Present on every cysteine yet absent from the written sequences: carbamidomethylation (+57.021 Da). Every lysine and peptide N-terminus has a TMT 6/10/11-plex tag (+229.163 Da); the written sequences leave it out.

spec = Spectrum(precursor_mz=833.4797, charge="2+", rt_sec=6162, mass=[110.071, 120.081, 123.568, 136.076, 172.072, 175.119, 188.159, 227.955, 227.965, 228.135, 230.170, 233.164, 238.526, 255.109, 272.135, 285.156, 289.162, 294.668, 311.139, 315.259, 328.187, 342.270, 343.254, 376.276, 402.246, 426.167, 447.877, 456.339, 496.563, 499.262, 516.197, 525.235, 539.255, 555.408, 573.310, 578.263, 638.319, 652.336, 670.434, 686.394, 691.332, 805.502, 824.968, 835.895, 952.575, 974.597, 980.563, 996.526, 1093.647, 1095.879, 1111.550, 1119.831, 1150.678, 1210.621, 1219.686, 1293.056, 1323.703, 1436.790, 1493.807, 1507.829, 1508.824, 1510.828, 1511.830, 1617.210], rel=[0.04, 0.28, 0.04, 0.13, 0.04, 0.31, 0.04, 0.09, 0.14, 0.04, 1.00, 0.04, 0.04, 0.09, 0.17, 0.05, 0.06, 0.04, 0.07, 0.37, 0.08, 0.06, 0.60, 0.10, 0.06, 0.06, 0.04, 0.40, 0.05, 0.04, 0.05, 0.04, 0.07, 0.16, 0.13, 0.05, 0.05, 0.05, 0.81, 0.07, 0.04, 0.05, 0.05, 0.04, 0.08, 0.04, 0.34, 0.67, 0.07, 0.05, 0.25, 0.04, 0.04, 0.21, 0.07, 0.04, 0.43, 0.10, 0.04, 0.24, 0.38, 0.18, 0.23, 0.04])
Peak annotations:
175.119: y1
289.162: y2
402.246: y3
573.310: y5
686.394: y6
996.526: y8
1111.550: y9
1210.621: y10
1323.703: y11
343.254: b1
456.339: b2
555.408: b3
670.434: b4
980.563: b6
1093.647: b7
1150.678: b8
272.135: y2-NH3
499.262: y4-NH3
315.259: a1
952.575: a6
824.968: prec-NH3²⁺
172.072: int GN
228.135: int NL
285.156: int IGN
311.139: int YF
328.187: int LVD
426.167: int DYF
525.235: int VDYF
120.081: imm. F
136.076: imm. Y
230.170: tag ion
Sequence: ILVDYFIGNLNR (firm)
PTMs: only the fixed ones
Elemental formula: C75[13C]4H125N18[15N]O20
Precursor mass error: -0.3 ppm
Source protein: Innexin inx2 (Inx2, Q9V427)
Protein positions: 161-172
Observed mass: 1664.945 Da
Order taken from the database: Y5-F6

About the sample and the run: Organism of origin: Drosophila melanogaster. Proteins were cut into peptides with trypsin. Run on Orbitrap Fusion, fragmented with HCD.